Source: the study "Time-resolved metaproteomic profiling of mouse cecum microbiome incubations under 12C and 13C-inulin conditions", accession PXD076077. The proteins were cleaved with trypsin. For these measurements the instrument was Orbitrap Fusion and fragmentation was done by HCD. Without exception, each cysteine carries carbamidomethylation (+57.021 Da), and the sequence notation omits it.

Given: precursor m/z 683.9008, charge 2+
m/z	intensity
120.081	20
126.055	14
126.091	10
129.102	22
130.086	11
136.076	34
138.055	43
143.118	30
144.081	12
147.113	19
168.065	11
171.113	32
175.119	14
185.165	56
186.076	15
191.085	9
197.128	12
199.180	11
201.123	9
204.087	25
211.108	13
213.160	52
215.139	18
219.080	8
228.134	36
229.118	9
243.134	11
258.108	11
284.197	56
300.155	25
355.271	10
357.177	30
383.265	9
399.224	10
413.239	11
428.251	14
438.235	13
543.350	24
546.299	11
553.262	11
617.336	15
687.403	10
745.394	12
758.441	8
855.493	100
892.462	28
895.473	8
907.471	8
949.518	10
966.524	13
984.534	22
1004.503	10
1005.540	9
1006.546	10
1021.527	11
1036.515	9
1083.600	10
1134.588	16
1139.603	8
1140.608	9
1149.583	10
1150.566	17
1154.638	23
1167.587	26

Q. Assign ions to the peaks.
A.
* 129.102 = y1-H2O
* 130.086 = y1-NH3
* 147.113 = y1
* 185.165 = a2
* 213.160 = b2
* 284.197 = b3
* 300.155 = int AVE
* 355.271 = a4
* 383.265 = b4
* 413.239 = int IAVE
* 428.251 = y9++
* 543.350 = y5
* 687.403 = y7
* 758.441 = y8
* 855.493 = y9
* 966.524 = y10-H2O
* 984.534 = y10
* 1083.600 = y11
* 1154.638 = y12

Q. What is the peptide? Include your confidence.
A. VIAVEPAGSPVLSK (99%)

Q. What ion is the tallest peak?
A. The signal at m/z 855.493 is annotated y9: the last 9 residues (PAGSPVLSK), charge 1+.